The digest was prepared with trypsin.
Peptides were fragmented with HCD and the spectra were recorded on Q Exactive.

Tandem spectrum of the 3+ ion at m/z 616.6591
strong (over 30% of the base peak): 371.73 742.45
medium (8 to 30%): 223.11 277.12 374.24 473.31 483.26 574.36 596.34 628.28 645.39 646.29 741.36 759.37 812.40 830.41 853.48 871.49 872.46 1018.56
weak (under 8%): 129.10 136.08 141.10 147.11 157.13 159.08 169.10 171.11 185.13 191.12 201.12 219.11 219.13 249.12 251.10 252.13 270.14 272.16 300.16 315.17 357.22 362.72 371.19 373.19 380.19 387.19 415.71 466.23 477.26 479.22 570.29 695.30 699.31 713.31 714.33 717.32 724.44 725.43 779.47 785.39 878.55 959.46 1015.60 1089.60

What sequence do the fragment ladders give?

The precursor appears at m/z 616.6591 with charge 3+; its neutral mass is 1846.955 Da.

y series, C-terminal end first, starting from the mass of water plus a proton (19.018):
y1 147.11: +128.09 = K
y3 374.24: +227.13 = a gap (could be A + R, or L/I + N, or Q + V, in either order)
y4 473.31: +99.07 = V
y5 574.36: +101.05 = T
y6 645.39: +71.03 = A
y7 742.45: +97.06 = P
y8 871.49: +129.04 = E
y9 1018.56: +147.07 = F
y10 1089.60: +71.04 = A
Beyond the last y ion, up to the whole peptide (MH+): 758.36 = an unresolved gap

b ions read from the N-terminal end; the starting point is a proton (1.007):
b2 171.11: +170.10 = a gap (could be A + V, or G + L/I, in either order)
b3 272.16: +101.05 = T
b4 387.19: +115.03 = D
b 646.29: +259.10 = a gap (could be C(+57.02) + V, or M + Q, in either order)
b 759.37: +113.08 = L/I
b 830.41: +71.04 = A

What the steps support is {170.10}TD{259.10}LAFEPATV{227.13}K; they leave the rest open. L is written for L/I.

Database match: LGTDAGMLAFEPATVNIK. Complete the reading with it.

170.10: LG, 170.106 by calculation
259.10: AGM, 259.099 by calculation
227.13: NI, 227.127 by calculation
Peptide mass: 1846.950 Da (calculated).

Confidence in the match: 99%
Explained peaks:
y1: 147.11
y3: 374.24
y4: 473.31
y5: 574.36
y6: 645.39
y7: 742.45
y7^2: 371.73
y8: 871.49
y9: 1018.56
y10: 1089.60
b2: 171.11
b3: 272.16
b4: 387.19
b7: 646.29
b8: 759.37
b9: 830.41
y1-18: 129.10
y3-17: 357.22
y7-18: 724.44
y7-17: 725.43
y7-18^2: 362.72
y8-18: 853.48
b7-18: 628.28
b8-18: 741.36
b9-18: 812.40
b10-18: 959.46
PA-28 internal: 141.10
LA-28 internal: 157.13
GT internal: 159.08
PA internal: 169.10
LA internal: 185.13
AF-28 internal: 191.12
TV internal: 201.12
AF internal: 219.11
FE-28 internal: 249.12
PAT-18 internal: 252.13
PAT internal: 270.14
FE internal: 277.12
TVN internal: 315.17
AGML internal: 373.19
PATVN internal: 483.26
PATVNI internal: 596.34